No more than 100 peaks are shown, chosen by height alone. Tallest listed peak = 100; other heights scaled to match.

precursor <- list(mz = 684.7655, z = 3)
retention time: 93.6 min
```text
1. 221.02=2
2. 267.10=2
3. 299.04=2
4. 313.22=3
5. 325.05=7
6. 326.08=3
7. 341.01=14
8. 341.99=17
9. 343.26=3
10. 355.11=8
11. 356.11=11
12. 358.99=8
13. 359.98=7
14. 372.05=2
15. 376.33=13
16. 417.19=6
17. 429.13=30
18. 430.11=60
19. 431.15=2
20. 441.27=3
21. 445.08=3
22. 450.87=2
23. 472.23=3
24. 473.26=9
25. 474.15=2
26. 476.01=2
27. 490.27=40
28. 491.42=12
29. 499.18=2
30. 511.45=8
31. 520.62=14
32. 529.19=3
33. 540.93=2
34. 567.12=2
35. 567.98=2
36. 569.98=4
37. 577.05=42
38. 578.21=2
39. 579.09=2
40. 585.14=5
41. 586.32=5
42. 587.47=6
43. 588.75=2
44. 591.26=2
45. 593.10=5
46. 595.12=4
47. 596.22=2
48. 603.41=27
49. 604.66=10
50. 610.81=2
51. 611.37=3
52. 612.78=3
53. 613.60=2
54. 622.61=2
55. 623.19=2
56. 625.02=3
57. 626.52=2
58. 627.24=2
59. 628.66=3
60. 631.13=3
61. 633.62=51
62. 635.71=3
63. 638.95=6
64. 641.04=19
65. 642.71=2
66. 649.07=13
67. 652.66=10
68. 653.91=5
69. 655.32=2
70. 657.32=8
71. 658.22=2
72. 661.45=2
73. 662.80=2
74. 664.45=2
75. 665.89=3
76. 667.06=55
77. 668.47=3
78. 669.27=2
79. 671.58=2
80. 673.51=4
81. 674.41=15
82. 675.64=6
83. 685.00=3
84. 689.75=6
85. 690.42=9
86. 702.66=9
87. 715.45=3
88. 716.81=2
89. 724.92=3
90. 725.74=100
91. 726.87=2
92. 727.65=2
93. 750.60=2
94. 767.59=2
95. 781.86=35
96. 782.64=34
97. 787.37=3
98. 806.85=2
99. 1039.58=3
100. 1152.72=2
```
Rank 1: [+229.1629]-LPDLVNSAILLALNK[+229.1629] [confident, 99%]
Monoisotopic mass: 2051.2760 Da; Share of listed intensity explained: 43%; Organism: Mus musculus; Neutral mass: 2051.275 Da
Assigned peaks: 376.33 y1 | 490.27 y2 | 603.41 y3 | 674.41 y4 | 787.37 y5 | 343.26 b1 | 668.47 b4 | 767.59 b5 | 1039.58 b8 | 520.62 b8^2 | 1152.72 b9 | 577.05 b9^2 | 633.62 b10^2 | 690.42 b11^2 | 725.74 b12^2 | 781.86 b13^2 | 473.26 y2-17 | 474.15 y2-17 M+1 | 491.42 y2 M+1

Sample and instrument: The sample was prepared from Mus musculus. Sample conditions: strain: embryonic stem cells; material: cells; extract: CAPTURE2.0 biotin pull-down (biotinylated dCas9 with MIR-targeting sgRNAs). Digested with trypsin. Fragment spectra were generated by CID and measured on Orbitrap Eclipse. Fragment tolerance: 0.5 m/z.